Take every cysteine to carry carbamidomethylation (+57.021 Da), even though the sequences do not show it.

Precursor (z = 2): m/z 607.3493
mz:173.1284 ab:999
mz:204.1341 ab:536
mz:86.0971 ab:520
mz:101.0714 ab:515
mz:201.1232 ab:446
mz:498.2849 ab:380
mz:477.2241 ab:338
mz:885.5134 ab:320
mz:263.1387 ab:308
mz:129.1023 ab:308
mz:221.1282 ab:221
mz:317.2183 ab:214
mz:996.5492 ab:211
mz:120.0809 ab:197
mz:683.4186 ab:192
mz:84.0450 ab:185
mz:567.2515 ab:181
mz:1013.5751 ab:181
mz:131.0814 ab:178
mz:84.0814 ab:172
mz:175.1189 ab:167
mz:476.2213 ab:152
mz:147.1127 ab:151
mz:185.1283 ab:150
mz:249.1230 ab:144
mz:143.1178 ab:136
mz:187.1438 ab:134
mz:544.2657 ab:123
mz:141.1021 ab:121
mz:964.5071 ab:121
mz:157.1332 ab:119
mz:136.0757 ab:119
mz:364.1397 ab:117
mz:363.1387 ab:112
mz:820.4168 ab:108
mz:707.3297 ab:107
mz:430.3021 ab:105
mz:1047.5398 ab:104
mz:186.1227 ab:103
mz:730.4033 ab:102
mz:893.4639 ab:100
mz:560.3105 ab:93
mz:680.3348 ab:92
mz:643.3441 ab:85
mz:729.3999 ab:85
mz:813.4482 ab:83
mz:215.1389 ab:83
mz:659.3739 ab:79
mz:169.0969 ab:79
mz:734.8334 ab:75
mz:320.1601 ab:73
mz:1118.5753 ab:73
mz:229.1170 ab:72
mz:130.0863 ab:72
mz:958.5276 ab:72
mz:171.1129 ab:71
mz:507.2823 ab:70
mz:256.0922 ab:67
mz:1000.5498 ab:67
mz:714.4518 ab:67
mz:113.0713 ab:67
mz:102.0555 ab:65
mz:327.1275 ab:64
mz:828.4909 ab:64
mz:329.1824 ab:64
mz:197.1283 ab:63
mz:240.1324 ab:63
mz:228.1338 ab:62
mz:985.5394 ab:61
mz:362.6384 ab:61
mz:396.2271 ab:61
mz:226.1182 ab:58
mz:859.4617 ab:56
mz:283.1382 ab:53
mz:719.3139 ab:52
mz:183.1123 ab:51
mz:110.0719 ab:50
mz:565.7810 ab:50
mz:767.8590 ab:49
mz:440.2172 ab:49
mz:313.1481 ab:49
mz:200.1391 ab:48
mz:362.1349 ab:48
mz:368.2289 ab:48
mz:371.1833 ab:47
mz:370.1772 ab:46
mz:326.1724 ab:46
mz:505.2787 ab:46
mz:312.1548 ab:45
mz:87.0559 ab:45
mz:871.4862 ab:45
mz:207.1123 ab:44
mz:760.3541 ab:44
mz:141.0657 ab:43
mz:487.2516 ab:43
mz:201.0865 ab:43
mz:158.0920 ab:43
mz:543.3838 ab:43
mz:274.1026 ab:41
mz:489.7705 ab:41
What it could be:
  TVQGNGNLLIGK, 99%
PTMs: none
Elemental formula: C52H92N16O17
Backbone bonds with an ion: 9 of 11
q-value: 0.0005
Annotation: 147.1127 (y_1) | 204.1341 (y_2) | 317.2183 (y_3) | 430.3021 (y_4) | 543.3838 (y_5) | 714.4518 (y_7) | 828.4909 (y_8) | 885.5134 (y_9) | 1013.5751 (y_10) | 201.1232 (b_2) | 329.1824 (b_3) | 129.1023 (y_1-H2O) | 130.0863 (y_1-NH3) | 186.1227 (y_2-H2O) | 996.5492 (y_10-NH3) | 183.1123 (b_2-H2O) | 312.1548 (b_3-NH3) | 173.1284 (a_2) | 84.0450 (Imm-Q-NH3) | 84.0814 (Imm-K-NH3) | 86.0971 (Imm-L/I) | 87.0559 (Imm-N) | 101.0714 (Imm-Q)

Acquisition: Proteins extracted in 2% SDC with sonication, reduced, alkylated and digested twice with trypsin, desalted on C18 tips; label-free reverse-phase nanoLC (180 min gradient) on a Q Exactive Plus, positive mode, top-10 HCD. Proteolytic enzyme: trypsin. For these spectra the fragmentation method was HCD.